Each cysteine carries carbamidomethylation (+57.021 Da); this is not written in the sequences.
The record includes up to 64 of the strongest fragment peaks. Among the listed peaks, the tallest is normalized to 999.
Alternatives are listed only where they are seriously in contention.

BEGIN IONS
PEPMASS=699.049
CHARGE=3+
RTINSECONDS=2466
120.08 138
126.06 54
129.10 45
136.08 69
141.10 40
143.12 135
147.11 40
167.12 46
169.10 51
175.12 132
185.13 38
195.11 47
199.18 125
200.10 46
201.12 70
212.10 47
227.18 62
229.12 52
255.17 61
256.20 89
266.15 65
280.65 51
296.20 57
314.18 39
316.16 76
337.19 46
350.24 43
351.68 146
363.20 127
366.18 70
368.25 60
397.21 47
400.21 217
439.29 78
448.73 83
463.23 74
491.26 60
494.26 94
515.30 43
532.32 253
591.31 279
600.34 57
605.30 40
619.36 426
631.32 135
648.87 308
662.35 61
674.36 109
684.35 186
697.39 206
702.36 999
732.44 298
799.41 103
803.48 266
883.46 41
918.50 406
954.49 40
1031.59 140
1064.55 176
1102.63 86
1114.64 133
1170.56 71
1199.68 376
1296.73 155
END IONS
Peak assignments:
175.12 y1 +R
532.32 y4 +PFL
619.36 y5 +S
732.44 y6 +L
803.48 y7 +A
918.50 y8 +D
1031.59 y9 +L
1102.63 y10 +A
1199.68 y11 +P
600.34 y11 2+
1296.73 y12 +P
648.87 y12 2+
697.39 y13 2+ +P
212.10 b3 +PGG
366.18 b5 +PG
463.23 b6 +P
631.32 b8 +PA
702.36 b9 +A
799.41 b10 +P
1064.55 b13 +PPA
515.30 y4-NH3
684.35 b9-H2O
674.36 a9
141.10 PA-CO internal
167.12 PP-CO internal
169.10 PA internal
185.13 AL internal
195.11 PP internal
201.12 LS internal
229.12 LD internal
266.15 PPA internal
337.19 PPAA internal
363.20 APPP internal
397.21 PALD internal
491.26 PGPPAA internal
494.26 PPALD internal
591.31 PPPALD internal
120.08 F immonium
Likeliest peptide: PGGPGPPAAPPPALDALSPFLR
Match confidence: 99%
Share of listed intensity explained: 76%; Backbone bonds with an ion: 15 of 21; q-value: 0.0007; Organism: Homo sapiens

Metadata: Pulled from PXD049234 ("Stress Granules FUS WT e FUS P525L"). Sample source (organism): Homo sapiens. Conditions of this sample: material: stress granule immunoprecipitate; genotype: FUS P525L; treatment: anti-GFP pull-down (GFP-G3BP1); stress: sodium arsenite 0.5 mM. The enzyme used for digestion was trypsin. Fragment spectra were generated by HCD and measured on Orbitrap Exploris 480.